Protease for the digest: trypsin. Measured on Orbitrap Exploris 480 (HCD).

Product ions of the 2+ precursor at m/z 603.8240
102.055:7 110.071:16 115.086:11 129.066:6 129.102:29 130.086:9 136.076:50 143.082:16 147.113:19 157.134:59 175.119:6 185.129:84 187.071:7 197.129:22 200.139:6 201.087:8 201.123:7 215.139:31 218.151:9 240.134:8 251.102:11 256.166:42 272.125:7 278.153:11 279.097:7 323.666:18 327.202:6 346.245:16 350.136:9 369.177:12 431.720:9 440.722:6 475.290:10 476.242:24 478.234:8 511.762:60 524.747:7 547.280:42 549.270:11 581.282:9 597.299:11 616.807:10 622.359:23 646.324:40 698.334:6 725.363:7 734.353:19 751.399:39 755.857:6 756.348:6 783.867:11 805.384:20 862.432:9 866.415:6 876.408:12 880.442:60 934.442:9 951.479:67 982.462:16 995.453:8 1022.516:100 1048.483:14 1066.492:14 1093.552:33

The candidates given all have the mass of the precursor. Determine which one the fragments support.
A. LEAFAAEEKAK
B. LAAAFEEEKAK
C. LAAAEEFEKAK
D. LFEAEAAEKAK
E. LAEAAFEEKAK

C, which is LAAAEEFEKAK. The b and y ion matches total 6 for A, 15 for B, 17 for C, 6 for D and 10 for E.

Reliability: 0.99
Marked peaks:
mz,ion
1022.52,y9
185.13,b2
951.48,y8
880.44,y7
511.76,y9++
157.13,a2
547.28,y10++
256.17,b3
751.40,y6
1093.55,y10
129.10,y1-H2O
476.24,y8++
622.36,y5
147.11,y1
346.25,y3
143.08,internal AA
115.09,internal AA-CO
475.29,y4
862.43,y7-H2O
130.09,y1-NH3
218.15,y2
431.72,y7-H2O++
201.09,internal AE
201.12,y2-NH3
102.06,imm. E
272.13,internal AAE
327.20,b4
440.72,y7++
200.14,y2-H2O